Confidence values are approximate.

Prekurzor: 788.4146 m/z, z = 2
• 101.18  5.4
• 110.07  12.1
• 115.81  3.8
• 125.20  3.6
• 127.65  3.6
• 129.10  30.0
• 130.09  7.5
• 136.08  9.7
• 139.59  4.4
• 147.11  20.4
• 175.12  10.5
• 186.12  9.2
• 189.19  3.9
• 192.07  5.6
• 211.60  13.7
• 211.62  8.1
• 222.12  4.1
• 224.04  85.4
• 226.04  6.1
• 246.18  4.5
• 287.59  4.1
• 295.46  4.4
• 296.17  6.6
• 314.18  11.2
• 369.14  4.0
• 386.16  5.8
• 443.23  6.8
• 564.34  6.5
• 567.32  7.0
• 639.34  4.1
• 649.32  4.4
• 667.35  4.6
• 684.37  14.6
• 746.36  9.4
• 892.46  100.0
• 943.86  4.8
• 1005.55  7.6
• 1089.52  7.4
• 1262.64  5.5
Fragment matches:
y1-H2O: 129.10
y1-NH3: 130.09
imm. Y: 136.08
y1: 147.11
b2: 186.12
y2: 246.18
b3-H2O: 296.17
b3: 314.18
int(QEQ): 386.16
b4: 443.23
y5: 567.32
b6-NH3: 667.35
b6: 684.37
y8: 892.46
y9: 1005.55
y11: 1262.64
Ranked matches:
1) GKQEQIPPMYSAVK (0.99)
PTMs: none; Chemical formula: C70H114N18O21S; Precursor mass error: +1.3 ppm; Matched intensity: 53%; Bonds covered: 8 of 13; Species: Bacillus subtilis

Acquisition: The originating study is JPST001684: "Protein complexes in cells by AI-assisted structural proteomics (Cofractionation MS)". The analysed material came from Bacillus subtilis subsp. subtilis str. 168. Sample details: strain: 168. enzyme=trypsin. What were the spectra measured on? Q Exactive.